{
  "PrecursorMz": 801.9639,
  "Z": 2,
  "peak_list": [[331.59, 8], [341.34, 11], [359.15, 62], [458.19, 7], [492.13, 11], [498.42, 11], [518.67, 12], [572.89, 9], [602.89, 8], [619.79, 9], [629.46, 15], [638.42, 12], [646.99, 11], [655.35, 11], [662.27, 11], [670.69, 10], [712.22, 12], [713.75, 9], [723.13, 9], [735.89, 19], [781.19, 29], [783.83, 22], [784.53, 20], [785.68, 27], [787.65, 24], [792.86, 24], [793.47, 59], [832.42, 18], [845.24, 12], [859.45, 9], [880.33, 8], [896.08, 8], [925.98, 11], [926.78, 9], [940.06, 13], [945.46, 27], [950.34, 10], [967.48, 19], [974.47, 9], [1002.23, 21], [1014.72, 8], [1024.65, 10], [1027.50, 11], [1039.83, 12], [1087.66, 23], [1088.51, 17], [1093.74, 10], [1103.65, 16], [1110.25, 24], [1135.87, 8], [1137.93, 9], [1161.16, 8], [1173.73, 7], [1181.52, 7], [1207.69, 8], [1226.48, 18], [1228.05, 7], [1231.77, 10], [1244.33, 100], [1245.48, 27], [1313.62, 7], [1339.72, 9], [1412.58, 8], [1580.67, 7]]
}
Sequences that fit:
1. KMVRE[Methyl]LM[Oxidation]QVVLAR 0.90
Molecular formula: C69H127N21O18S2 | Precursor error: +1.4 ppm | Intensity explained: 16% | Bond coverage: 4 of 12 | From protein: AP-1 complex subunit sigma-1A (AP1S1, P61966) | Organism: Homo sapiens | Neutral mass: 1601.913 Da | Residues the ladder does not order: K1-R4, M7-V9, V10-R13
Peak annotations: 359.15 = y3 or b3, 458.19 = y4, 792.86 = parent-H2O^2, 832.42 = y7, 945.46 = y8, 1088.51 = y9, 1339.72 = b11-H2O

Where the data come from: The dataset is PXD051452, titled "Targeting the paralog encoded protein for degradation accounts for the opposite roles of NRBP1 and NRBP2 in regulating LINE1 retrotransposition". This one is from Homo sapiens. Sample conditions: strain: MCF-7; material: cells; extract: immunoprecipitate, in-gel trypsin digest. For digestion, trypsin was used. Fragment m/z values are accurate only to about 0.5.